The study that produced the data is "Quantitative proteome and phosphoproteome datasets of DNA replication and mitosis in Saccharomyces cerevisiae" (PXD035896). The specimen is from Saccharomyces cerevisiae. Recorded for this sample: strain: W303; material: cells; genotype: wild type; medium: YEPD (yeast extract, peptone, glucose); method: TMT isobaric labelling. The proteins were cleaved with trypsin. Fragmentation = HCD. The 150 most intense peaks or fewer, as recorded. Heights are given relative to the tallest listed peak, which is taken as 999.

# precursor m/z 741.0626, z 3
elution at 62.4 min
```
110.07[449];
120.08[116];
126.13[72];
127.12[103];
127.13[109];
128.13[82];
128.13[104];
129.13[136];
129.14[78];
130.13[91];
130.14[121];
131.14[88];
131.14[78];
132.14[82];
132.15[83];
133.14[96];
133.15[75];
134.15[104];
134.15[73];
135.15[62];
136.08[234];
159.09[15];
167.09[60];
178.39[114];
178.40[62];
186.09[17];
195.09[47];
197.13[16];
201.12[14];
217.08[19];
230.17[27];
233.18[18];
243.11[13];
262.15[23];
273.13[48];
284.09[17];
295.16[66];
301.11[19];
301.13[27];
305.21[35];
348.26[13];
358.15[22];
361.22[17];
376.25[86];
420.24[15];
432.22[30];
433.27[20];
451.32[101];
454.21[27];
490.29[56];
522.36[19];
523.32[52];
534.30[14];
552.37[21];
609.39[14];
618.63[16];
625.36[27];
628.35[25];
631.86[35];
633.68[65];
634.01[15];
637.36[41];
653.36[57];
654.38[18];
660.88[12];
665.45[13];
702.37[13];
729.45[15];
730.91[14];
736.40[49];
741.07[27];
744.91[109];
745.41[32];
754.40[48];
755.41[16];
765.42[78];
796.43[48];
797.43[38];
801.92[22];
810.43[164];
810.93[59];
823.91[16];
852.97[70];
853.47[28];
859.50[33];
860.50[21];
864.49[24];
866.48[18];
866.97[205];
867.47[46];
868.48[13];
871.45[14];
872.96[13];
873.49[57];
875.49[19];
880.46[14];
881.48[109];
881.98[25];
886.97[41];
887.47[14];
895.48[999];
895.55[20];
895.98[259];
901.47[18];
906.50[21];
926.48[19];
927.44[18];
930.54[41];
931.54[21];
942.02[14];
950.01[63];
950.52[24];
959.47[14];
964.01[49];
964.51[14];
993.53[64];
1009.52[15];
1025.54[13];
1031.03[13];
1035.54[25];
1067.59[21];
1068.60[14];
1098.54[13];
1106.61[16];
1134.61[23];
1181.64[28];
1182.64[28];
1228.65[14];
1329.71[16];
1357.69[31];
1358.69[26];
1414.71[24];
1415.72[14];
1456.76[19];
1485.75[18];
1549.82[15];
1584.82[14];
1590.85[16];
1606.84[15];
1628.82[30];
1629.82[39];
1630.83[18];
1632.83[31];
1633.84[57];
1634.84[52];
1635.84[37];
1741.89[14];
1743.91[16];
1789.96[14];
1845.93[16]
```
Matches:
  (+304.21)-AFNQVEIRPEMLGHYL (confidence 0.99)
Molecular formula: C95[13C]7H158N24[15N]2O27S
Monoisotopic mass: 2220.1686 Da
Matched intensity: 69%
Cleavages seen: 13 of 15
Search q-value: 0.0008
Protein's organism: Saccharomyces cerevisiae
Cleavage: one end was not made by the enzyme
Stretches of unproven order: P9-E10, Y15-L16
Interpreted peaks: Imm-H at 110.07, Imm-F at 120.08, tag reporter at 126.13, tag reporter at 127.12, tag reporter at 127.13, tag reporter at 128.13, tag reporter at 128.13, tag reporter at 129.13, tag reporter at 129.14, tag reporter at 130.13, tag reporter at 130.14, tag reporter at 131.14, tag reporter at 131.14, tag reporter at 132.14, tag reporter at 132.15, tag reporter at 133.14, tag reporter at 133.15, tag reporter at 134.15, tag reporter at 134.15, tag reporter at 135.15, Imm-Y at 136.08, internal GH-CO at 167.09, internal GH at 195.09, internal NQ at 243.11, internal HY-CO at 273.13, y2 at 295.16, internal HY at 301.13, tag ion at 305.21, a1 at 348.26, internal GHY at 358.15, b1 at 376.25, y3 at 432.22, b2 at 523.32, b8++ at 631.86, b3 at 637.36, b10-NH3++ at 736.40, precursor+++ at 741.07, b10++ at 744.91, b10++ 13C at 745.41, b4 at 765.42, b11-NH3++ at 801.92, b11++ at 810.43, b11++ 13C at 810.93, b5 at 864.49, b12++ at 866.97, b12++ 13C at 867.47, b13-NH3++ at 886.97, b13-NH3++ 13C at 887.47, b13++ at 895.48, b13++ 13C at 895.98, y8 at 959.47, b14++ at 964.01, b14++ 13C at 964.51, b6 at 993.53, y9-NH3 at 1098.54, b7 at 1106.61, y10 at 1228.65, y11 at 1357.69, y11 13C at 1358.69, y12 at 1456.76, y13 at 1584.82, b13 at 1789.96, y15 at 1845.93